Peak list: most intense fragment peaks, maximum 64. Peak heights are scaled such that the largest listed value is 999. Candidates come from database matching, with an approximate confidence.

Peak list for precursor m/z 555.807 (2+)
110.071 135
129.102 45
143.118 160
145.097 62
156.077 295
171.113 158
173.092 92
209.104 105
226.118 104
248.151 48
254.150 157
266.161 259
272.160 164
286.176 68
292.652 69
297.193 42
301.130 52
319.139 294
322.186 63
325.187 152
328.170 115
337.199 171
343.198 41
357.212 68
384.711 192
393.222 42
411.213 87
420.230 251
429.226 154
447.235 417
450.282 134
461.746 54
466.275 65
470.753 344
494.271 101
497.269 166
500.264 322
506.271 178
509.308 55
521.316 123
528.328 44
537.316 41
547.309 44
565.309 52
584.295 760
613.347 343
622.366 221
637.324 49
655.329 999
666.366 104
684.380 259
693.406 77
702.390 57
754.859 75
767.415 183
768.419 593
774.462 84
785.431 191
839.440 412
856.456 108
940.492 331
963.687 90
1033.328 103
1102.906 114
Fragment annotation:
ion	m/z
imm(H)	110.071
a2	143.118
int(AT-CO)	145.097
y1	156.077
b2	171.113
int(AT)	173.092
int(AH)	209.104
b3-H2O	254.150
int(HK)	266.161
b3	272.160
int(TAL)	286.176
y2-H2O	301.130
y2	319.139
int(LAH)	322.186
b4-H2O	325.187
y5++	328.170
int(AHK)	337.199
b4	343.198
int(ATAL)	357.212
y6++	384.711
int(ALAH)	393.222
y7++	420.230
y3-H2O	429.226
y3	447.235
int(LAHK)	450.282
y8-H2O++	461.746
y8++	470.753
y9-H2O++	497.269
int(AHKY)	500.264
y9++	506.271
b6-H2O	509.308
y4	584.295
y5	655.329
y6	768.419
b8-H2O	774.462
y8	940.492
Candidates, best first:
* VATALAHKYH [99%]
Theoretical neutral mass: 1109.5982 Da
Bonds covered: 9 of 9
Peptide ends: one end was not made by the enzyme
Order not fixed by the main ion series: none

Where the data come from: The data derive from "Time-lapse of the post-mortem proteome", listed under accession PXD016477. The material is from Mus musculus. The sample: strain: CBB6F1; material: mandible (dentary); genotype: wild type; treatment: post-mortem at 21 °C; time: 24 h post-mortem. Digestion was done with trypsin. Which instrument? Q Exactive.